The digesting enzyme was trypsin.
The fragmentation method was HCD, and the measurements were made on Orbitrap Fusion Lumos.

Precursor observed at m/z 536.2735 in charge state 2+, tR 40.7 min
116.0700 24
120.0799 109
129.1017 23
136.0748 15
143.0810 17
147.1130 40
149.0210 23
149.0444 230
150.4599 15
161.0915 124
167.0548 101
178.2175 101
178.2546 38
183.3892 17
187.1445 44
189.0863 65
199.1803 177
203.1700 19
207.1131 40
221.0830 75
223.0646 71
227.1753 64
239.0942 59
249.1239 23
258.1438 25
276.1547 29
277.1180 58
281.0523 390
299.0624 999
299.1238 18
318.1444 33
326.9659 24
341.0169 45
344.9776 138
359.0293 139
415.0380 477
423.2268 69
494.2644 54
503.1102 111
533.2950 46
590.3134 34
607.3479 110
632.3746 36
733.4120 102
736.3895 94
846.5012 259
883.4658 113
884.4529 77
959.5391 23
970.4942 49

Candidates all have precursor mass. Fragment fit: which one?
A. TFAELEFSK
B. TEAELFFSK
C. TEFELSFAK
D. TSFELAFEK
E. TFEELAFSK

D = TSFELAFEK. Compare the matched b and y ions: 3 for A, 2 for B, 2 for C, 9 for D and 3 for E.

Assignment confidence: confident
Explained peaks:
147.1130	y1
276.1547	y2
423.2268	y3
494.2644	y4
607.3479	y5
736.3895	y6
883.4658	y7
970.4942	y8
189.0863	b2
129.1017	y1-18
258.1438	y2-18
590.3134	y5-17
318.1444	b3-18
161.0915	a2
120.0799	F immonium